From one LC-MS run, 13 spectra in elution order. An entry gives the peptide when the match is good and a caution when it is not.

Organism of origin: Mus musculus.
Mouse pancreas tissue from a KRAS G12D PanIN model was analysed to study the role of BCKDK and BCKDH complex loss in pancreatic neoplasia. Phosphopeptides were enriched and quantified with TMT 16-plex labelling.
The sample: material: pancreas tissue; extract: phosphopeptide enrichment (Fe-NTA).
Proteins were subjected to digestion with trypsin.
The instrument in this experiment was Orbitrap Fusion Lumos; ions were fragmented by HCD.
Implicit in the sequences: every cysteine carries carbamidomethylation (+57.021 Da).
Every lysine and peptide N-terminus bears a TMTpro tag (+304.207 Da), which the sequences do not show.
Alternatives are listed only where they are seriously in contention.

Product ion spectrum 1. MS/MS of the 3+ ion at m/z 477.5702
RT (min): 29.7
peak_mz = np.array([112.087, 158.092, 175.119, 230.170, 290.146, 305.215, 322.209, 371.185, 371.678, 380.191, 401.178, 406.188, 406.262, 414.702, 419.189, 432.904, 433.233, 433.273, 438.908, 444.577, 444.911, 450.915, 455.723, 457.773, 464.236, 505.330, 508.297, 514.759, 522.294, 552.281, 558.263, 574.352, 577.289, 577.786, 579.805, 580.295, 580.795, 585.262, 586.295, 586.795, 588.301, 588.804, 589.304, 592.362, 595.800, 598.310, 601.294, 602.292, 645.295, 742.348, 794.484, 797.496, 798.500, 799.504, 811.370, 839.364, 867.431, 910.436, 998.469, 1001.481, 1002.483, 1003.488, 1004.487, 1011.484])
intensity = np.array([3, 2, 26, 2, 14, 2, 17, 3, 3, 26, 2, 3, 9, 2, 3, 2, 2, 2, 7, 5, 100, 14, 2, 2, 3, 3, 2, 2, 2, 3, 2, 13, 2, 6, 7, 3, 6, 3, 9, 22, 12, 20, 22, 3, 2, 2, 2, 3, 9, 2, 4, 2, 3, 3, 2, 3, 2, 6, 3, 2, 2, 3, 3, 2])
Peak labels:
175.119,y1 +R
290.146,y2 +D
419.189,y3 +E
380.191,y6++ +PSR
406.262,b1 +T
505.330,b2 +V
158.092,y1-NH3
401.178,y3-H2O
558.263,y4-NH3
645.295,y5-NH3
742.348,y6-NH3
371.185,y6-H2O++
371.678,y6-NH3++
414.702,y7-H3PO4++
464.236,y8-H3PO4++
574.352,b3-H3PO4
457.773,b6-H3PO4++
522.294,b7-H3PO4++
579.805,b8-H3PO4++
444.911,p-H3PO4+++
585.262,internal PSRED
112.087,immonium R-NH3
305.215,whole tag
Sequences that fit:
1. TVS(+79.97)PSREDR (0.99)
Monoisotopic mass: 1429.6887 Da; Protein: Acetyl-CoA carboxylase 2 (Acacb, E9Q4Z2); Location: 134-142; Order taken from the database: P4-R6

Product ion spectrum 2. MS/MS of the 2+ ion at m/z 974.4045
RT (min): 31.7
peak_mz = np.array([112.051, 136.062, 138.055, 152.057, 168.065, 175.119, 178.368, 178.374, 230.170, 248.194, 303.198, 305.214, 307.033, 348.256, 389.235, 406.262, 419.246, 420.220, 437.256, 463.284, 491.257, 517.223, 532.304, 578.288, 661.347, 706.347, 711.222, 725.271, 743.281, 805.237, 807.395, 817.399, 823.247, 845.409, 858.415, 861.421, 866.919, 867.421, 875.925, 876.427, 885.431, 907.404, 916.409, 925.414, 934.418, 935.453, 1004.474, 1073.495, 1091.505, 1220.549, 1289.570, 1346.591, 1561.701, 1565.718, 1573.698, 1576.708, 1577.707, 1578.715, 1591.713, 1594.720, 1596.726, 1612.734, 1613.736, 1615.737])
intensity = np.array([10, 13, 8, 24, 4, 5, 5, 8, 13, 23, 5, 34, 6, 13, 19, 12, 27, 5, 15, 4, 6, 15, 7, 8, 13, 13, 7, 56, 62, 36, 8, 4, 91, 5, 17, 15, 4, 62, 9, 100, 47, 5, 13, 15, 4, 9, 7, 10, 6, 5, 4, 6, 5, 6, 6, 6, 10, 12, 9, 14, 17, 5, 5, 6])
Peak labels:
175.119,y1 +R
420.220,y4 +TSG
491.257,y5 +A
578.288,y6 +S
706.347,y8 +GA
807.395,y9 +T
935.453,y10 +Q
406.262,b1 +T
463.284,b2 +G
1004.474,y11-H3PO4
1091.505,y12-H3PO4
1220.549,y13-H3PO4
532.304,b3-H3PO4
661.347,b4-H3PO4
925.414,p-H3PO4++
305.214,whole tag
Sequences that fit:
1. TGS(+79.97)ESS(+79.97)QTGASATSGR (0.85)
2. TGS(+79.97)ES(+79.97)SQTGASATSGR (0.15)
Monoisotopic mass: 1946.7945 Da; Protein: Eukaryotic translation initiation factor 4B (Eif4b, Q8BGD9); Location: 420-435; Order taken from the database: S3-S6, G9-A10, T13-G15

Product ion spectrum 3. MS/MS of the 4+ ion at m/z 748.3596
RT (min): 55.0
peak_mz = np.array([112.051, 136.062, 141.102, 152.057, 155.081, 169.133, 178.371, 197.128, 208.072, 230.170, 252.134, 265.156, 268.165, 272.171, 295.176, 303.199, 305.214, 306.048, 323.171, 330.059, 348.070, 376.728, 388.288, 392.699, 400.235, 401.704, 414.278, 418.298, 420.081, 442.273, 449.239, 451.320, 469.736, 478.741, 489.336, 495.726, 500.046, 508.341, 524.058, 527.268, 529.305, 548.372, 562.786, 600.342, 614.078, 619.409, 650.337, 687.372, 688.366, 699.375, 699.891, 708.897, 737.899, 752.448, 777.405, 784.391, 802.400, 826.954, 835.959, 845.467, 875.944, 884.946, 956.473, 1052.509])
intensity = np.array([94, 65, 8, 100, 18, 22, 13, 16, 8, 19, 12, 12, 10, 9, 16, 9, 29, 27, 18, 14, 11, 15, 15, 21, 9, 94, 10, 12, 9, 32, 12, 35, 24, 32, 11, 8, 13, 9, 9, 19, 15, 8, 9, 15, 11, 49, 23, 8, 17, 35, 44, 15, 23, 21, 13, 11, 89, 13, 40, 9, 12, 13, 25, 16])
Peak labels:
451.320,y1 +K
619.409,y3 +PA
442.273,b1 +H
529.305,b2 +S
265.156,b2++
600.342,b3 +A
687.372,b4 +S
802.400,b5 +D
401.704,b5++
956.473,b7 +PG
478.741,b7++
527.268,b8++ +P
562.786,b9++ +A
884.946,y14-H3PO4++
784.391,b5-H2O
392.699,b5-H2O++
469.736,b7-H2O++
414.278,a1
252.134,internal PGP
268.165,internal APV
323.171,internal PGPA
305.214,whole tag
Sequences that fit:
1. HSASDPGPAPVVNSSS(+79.97)RSSS(+79.97)PAK (0.15)
2. HSASDPGPAPVVNS(+79.97)SSRSSS(+79.97)PAK (0.10)
3. HSASDPGPAPVVNSS(+79.97)SRSSS(+79.97)PAK (0.10)
4. HSASDPGPAPVVNSSSRS(+79.97)SS(+79.97)PAK (0.10)

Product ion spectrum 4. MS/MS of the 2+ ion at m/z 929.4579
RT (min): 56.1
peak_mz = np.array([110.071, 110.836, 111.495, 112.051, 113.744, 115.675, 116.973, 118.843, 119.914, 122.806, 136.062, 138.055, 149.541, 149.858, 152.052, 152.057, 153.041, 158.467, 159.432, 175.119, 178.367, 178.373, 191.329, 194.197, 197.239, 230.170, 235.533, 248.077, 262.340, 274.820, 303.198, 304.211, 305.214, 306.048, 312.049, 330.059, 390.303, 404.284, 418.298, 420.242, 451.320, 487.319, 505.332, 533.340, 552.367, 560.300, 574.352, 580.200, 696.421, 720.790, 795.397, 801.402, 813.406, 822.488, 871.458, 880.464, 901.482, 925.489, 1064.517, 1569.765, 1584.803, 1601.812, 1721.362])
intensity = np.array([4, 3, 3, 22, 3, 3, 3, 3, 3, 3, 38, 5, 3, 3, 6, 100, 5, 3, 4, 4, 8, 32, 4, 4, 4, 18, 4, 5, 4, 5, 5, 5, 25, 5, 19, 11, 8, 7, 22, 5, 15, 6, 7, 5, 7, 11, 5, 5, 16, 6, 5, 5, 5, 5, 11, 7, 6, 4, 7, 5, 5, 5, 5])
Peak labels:
451.320,y1 +K
552.367,y2 +T
696.421,y4 +SG
925.489,y6 +ND
418.298,b1 +L
505.332,b2 +S
487.319,b2-H2O
574.352,b3-H3PO4
1064.517,b8-H3PO4
390.303,a1
880.464,p-H3PO4++
305.214,whole tag
Sequences that fit:
1. LSS(+79.97)SSSNDSGTK (0.45)
2. LSSS(+79.97)SSNDSGTK (0.20)
3. LSSSSS(+79.97)NDSGTK (0.15)
4. LSSSS(+79.97)SNDSGTK (0.15)
Protein: AHNAK nucleoprotein (Ahnak, E9Q616); Location: 5628-5639

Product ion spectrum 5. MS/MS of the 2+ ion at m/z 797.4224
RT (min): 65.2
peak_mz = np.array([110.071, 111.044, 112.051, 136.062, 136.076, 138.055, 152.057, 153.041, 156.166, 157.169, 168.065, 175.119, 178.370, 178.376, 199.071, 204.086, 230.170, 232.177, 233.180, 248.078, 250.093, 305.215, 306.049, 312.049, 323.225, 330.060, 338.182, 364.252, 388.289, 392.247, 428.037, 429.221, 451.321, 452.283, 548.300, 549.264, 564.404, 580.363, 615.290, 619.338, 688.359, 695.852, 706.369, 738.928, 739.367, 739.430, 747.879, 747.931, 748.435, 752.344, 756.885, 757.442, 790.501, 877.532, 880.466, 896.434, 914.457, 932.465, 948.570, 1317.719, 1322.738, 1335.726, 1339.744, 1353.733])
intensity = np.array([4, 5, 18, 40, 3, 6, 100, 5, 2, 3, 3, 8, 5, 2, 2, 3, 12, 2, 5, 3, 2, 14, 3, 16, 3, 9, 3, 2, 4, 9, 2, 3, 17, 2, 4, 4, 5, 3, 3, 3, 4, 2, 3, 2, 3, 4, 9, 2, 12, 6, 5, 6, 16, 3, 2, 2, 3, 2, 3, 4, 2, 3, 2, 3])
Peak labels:
451.321,y1 +K
564.404,y2 +L
790.501,y4 +PE
877.532,y5 +S
948.570,y6 +A
392.247,b1 +S
548.300,b3-H3PO4
619.338,b4-H3PO4
706.369,b5-H3PO4
932.465,b7-H3PO4
364.252,a1
748.435,p-H3PO4++
305.215,whole tag
Sequences that fit:
1. SSS(+79.97)ASPELK (0.60)
2. SS(+79.97)SASPELK (0.35)
Protein: Serine/arginine repetitive matrix protein 2 (Srrm2, Q8BTI8); Location: 1376-1384

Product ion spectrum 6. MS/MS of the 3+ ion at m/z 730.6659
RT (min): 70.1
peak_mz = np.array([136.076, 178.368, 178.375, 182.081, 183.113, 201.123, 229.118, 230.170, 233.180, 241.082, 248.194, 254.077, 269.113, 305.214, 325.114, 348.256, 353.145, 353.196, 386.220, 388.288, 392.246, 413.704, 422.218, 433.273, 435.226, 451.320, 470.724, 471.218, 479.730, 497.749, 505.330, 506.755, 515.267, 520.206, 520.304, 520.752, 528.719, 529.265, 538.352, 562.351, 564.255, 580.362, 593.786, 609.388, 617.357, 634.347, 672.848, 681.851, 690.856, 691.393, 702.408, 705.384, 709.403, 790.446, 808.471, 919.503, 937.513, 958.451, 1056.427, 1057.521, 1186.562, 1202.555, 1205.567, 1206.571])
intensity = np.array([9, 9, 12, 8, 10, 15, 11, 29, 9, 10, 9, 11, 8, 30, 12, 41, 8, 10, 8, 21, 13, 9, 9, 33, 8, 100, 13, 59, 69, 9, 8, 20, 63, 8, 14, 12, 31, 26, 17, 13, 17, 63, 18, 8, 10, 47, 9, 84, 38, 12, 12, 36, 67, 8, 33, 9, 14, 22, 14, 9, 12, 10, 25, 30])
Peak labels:
451.320,y1 +K
580.362,y2 +E
709.403,y3 +E
808.471,y4 +V
937.513,y5 +E
433.273,b1 +Q
520.304,b2 +S
634.347,b3 +N
705.384,b4 +A
562.351,y2-H2O
691.393,y3-H2O
919.503,y5-H2O
1056.427,b7-H3PO4
305.214,whole tag
Sequences that fit:
1. QSNAS(+79.97)S(+79.97)DVEVEEK (0.99)
Monoisotopic mass: 2188.9787 Da; Protein: PC4 and SFRS1-interacting protein (Psip1, Q99JF8); Location: 101-113; Order taken from the database: S5-V8

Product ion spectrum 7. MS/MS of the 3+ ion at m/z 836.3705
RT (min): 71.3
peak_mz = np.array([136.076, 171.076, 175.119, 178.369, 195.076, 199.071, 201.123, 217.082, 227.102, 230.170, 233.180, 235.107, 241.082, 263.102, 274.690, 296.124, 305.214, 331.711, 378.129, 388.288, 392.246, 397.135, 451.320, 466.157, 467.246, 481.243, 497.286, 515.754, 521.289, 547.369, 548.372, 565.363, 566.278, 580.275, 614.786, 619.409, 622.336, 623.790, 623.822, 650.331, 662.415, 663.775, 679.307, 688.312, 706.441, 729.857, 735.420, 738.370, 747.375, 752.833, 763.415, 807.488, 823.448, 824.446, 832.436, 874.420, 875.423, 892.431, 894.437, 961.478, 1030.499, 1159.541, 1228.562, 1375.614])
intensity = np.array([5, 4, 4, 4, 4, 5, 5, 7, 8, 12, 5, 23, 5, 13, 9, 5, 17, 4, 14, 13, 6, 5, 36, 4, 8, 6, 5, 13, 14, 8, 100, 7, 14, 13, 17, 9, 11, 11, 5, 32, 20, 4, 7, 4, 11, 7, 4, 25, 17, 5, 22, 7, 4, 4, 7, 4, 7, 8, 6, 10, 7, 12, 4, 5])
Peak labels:
451.320,y1 +K
548.372,y2 +P
274.690,y2++
619.409,y3 +A
706.441,y4 +S
807.488,y5 +T
392.246,b1 +S
521.289,b2 +E
650.331,b3 +E
763.415,b4 +I
832.436,b5-H3PO4
961.478,b6-H3PO4
622.336,a3
735.420,a4
305.214,whole tag
Sequences that fit:
1. SEEIS(+79.97)ES(+79.97)ESEETSAPK (0.50)
2. SEEIS(+79.97)ESES(+79.97)EETSAPK (0.45)
Protein: Atrophin-1 (Atn1, O35126); Location: 73-88

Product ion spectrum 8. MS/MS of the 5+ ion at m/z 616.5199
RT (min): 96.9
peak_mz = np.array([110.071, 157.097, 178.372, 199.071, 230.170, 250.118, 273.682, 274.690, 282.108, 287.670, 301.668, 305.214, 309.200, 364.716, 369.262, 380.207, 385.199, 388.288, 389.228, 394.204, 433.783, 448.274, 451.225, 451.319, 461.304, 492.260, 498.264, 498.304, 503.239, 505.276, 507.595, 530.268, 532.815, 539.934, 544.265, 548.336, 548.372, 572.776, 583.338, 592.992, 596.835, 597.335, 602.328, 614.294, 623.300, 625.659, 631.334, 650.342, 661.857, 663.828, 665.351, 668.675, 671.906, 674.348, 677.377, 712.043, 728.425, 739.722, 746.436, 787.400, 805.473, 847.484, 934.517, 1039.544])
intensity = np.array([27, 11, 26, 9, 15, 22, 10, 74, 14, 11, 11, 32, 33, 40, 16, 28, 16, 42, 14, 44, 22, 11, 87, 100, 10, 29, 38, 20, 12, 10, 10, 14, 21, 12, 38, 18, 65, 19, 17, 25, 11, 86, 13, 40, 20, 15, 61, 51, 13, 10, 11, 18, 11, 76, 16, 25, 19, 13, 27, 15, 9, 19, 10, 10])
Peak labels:
451.319,y1 +K
548.372,y2 +P
274.690,y2++
650.342,b5
787.400,b6 +H
394.204,b6++
451.225,b7++ +N
544.265,b8++ +W
572.776,b9++ +G
623.300,b10++ +T
592.992,b12+++ +VK
631.334,b13+++ +D
674.348,b14+++ +E
712.043,b15+++ +L
309.200,y3-H3PO4++
746.436,y4-H3PO4
847.484,y5-H3PO4
385.199,b6-H2O++
614.294,b10-H2O++
663.828,b11-H2O++
548.336,internal KD
677.377,internal KDE
110.071,immonium H
305.214,whole tag
Sequences that fit:
1. GGSGSHNWGTVKDELTES(+79.97)PK (0.98)
Monoisotopic mass: 3077.5641 Da; Protein: SERPINE1 mRNA-binding protein 1 (Serbp1, Q9CY58); Location: 217-236; Order taken from the database: G1-S5, V11-K12, T16-S18

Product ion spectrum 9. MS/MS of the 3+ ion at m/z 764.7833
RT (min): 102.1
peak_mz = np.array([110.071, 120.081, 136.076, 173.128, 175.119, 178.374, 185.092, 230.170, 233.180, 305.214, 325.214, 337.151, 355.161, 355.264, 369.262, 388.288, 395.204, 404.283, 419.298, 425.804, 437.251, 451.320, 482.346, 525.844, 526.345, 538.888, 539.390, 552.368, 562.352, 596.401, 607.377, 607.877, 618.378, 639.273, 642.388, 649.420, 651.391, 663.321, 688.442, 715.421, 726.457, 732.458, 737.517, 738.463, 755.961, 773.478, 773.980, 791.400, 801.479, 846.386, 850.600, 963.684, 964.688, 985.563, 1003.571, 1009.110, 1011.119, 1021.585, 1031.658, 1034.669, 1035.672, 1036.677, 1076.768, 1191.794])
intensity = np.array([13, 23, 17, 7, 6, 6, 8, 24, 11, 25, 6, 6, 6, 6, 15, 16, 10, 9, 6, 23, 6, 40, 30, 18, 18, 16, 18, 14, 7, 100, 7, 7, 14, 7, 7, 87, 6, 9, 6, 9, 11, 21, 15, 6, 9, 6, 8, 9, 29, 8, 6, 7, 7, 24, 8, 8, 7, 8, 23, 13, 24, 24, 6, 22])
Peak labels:
451.320,y1 +K
552.368,y2 +T
649.420,y3 +P
325.214,y3++
737.517,b1 +K
369.262,b1++
850.600,b2 +L
425.804,b2++
963.684,b3 +L
482.346,b3++
1076.768,b4 +L
538.888,b4++
1191.794,b5 +D
596.401,b5++
688.442,b7++ +PS
732.458,y4-H3PO4
1003.571,y7-H3PO4
773.478,b9-H3PO4++
185.092,internal PS
305.214,whole tag
539.390,b4++ 13C
773.980,b9-H3PO4++ 13C
964.688,b3 13C
Sequences that fit:
1. KLLLDPSST(+79.97)PTK (0.90)
2. KLLLDPSS(+79.97)TPTK (0.10)
Monoisotopic mass: 2291.3323 Da; Protein: Ragulator complex protein LAMTOR1 (Lamtor1, Q9CQ22); Location: 20-31; Order taken from the database: P6-S7, S8-T9

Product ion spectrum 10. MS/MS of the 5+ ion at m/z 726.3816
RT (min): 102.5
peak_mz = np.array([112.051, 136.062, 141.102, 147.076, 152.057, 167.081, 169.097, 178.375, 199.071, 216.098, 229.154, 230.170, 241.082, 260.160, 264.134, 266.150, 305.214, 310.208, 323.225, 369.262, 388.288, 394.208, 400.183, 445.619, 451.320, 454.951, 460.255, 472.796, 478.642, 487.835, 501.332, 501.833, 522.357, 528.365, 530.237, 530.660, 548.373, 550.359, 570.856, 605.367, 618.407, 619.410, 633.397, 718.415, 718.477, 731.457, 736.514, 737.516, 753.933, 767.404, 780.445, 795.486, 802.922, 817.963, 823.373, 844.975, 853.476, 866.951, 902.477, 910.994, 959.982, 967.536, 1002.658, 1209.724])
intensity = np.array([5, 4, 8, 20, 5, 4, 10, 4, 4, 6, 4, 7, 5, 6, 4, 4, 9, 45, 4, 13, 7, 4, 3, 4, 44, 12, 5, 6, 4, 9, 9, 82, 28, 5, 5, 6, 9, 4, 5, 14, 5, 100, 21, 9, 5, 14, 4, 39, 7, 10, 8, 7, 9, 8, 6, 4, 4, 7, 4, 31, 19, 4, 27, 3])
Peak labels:
451.320,y1 +K
522.357,y2 +A
619.410,y3 +P
310.208,y3++
718.477,y4 +V
737.516,b1 +K
369.262,b1++
1002.658,b4 +PPA
501.833,b4++
550.359,b5++ +P
780.445,b9++
633.397,b7-H3PO4++
731.457,b9-H3PO4++
795.486,b10-H3PO4++
141.102,internal PA-CO
169.097,internal PA
216.098,internal QS
266.150,internal PPA
400.183,internal SQSP
460.255,internal PPAPP
305.214,whole tag
Sequences that fit:
1. KPPAPPS(+79.97)PVQSQSPSTNWS(+79.97)PAVPAK (0.45)
2. KPPAPPS(+79.97)PVQSQS(+79.97)PSTNWSPAVPAK (0.35)
3. KPPAPPS(+79.97)PVQSQSPS(+79.97)TNWSPAVPAK (0.05)
Protein: Serine/arginine repetitive matrix protein 1 (Srrm1, Q52KI8); Location: 804-828

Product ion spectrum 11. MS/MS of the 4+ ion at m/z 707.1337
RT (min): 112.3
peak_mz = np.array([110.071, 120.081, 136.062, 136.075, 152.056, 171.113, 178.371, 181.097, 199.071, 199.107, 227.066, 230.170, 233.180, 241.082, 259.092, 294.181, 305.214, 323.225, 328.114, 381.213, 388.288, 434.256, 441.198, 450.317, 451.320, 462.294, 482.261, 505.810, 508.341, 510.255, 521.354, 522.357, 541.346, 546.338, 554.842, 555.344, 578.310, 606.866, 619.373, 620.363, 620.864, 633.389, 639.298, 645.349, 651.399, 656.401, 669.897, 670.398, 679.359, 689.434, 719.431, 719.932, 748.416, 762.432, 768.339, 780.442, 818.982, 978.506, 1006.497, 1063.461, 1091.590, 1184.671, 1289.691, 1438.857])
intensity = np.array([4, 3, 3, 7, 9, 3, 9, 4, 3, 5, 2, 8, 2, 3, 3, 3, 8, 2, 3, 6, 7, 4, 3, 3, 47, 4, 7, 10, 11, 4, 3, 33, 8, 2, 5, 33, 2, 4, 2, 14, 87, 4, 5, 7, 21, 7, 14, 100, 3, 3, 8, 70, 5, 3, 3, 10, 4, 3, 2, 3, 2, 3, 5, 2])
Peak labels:
451.320,y1 +K
522.357,y2 +A
651.399,y3 +E
780.442,y4 +E
462.294,b3++ +KGE
505.810,b4++ +S
555.344,b5++ +V
620.864,b6++ +M
670.398,b7++ +V
1438.857,b8 +V
719.932,b8++
818.982,b10++ +PT
633.389,y3-H2O
762.432,y4-H2O
978.506,y6-H3PO4
1091.590,y7-H3PO4
1289.691,y9-H3PO4
645.349,y9-H3PO4++
546.338,b5-H2O++
171.113,internal PT-CO
181.097,internal PT-H2O
199.107,internal PT
241.082,internal EE-H2O
259.092,internal EE
305.214,whole tag
Sequences that fit:
1. KGESVMVVPTLS(+79.97)EEEAK (0.98)
Monoisotopic mass: 2824.5115 Da; Protein: Peroxiredoxin-6 (Prdx6, O08709); Location: 183-199; Order taken from the database: K1-E3, P9-T10, L11-E13

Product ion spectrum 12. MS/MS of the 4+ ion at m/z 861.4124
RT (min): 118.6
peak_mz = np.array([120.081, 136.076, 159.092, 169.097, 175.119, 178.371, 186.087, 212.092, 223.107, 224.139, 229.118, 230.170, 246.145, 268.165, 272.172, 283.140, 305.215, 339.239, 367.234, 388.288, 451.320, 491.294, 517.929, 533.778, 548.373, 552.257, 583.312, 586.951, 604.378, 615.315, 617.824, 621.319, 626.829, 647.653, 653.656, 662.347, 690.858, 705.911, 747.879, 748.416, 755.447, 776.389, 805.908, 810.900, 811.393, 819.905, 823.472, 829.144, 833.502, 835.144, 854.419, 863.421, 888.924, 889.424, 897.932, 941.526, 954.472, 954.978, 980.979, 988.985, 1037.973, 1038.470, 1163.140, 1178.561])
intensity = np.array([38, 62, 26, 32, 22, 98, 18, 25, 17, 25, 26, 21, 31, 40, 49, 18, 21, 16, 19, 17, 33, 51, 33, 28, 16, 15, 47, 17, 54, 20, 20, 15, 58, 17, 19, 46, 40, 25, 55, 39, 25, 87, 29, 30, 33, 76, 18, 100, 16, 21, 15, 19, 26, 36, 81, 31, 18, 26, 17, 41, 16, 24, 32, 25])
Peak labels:
246.145,y2 +NL
533.778,b6++
583.312,b7++ +V
626.829,b8++ +S
662.347,b9++ +A
690.858,b10++ +G
747.879,b11++ +N
776.389,b12++ +G
819.905,b13++ +S
863.421,b14++ +S
229.118,y2-NH3
617.824,b8-H2O++
810.900,b13-H2O++
811.393,b13-NH3++
854.419,b14-H2O++
897.932,b15-H3PO4++
954.472,b16-H3PO4++
1037.973,b17-H2O++
1038.470,b17-NH3++
268.165,internal PAV
283.140,internal NPA
367.234,internal PAVV
136.076,immonium Y
305.215,whole tag
954.978,b16-H3PO4++ 13C
Sequences that fit:
1. RSPYEEVSAGNGSSS(+79.97)LSYTNPAVVTTSANL (0.30)
2. RSPYEEVSAGNGSSSLSY(+79.97)TNPAVVTTSANL (0.20)
3. RSPYEEVSAGNGSS(+79.97)SLSYTNPAVVTTSANL (0.20)
4. RSPYEEVSAGNGS(+79.97)SSLSYTNPAVVTTSANL (0.15)
Protein: Mucin-1 (Muc1, Q02496); Location: 601-630

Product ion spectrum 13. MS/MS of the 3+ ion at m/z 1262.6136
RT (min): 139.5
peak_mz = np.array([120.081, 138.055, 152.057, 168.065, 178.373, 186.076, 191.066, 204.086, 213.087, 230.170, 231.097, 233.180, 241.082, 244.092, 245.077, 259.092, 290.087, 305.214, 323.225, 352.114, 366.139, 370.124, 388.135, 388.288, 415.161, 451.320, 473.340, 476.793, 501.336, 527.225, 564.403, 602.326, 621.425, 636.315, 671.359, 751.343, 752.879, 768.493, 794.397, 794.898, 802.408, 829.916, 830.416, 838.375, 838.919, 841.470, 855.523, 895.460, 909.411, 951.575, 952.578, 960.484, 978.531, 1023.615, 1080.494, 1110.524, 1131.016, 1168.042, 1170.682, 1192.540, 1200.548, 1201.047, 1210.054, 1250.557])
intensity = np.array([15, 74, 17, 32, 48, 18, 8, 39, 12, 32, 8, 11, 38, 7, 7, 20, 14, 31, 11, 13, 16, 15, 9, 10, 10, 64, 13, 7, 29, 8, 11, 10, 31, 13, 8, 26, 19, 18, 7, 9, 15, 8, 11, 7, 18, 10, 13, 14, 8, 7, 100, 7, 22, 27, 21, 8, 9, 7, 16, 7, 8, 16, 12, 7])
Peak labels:
451.320,y1 +K
564.403,y2 +L
621.425,y3 +G
768.493,y4 +F
855.523,y5 +S
952.578,y6 +P
476.793,y6++
1023.615,y7 +A
1170.682,y8 +F
636.315,b3 +SED
751.343,b4 +D
838.375,b5 +S
909.411,b6 +A
671.359,b7++ +K
802.408,b9++ +FD
1080.494,b14-H3PO4++
1131.016,b15-H3PO4++
1210.054,b17-H3PO4++
120.081,immonium F
305.214,whole tag
Sequences that fit:
1. SEDDSAKFDS(+79.97)NEEDTASVFAPSFGLK (0.90)
2. SEDDSAKFDSNEEDT(+79.97)ASVFAPSFGLK (0.05)
Monoisotopic mass: 3784.8178 Da; Protein: DNA topoisomerase 2-beta (Top2b, Q64511); Location: 1444-1469; Order taken from the database: S1-D3, F8-D9, S10-V18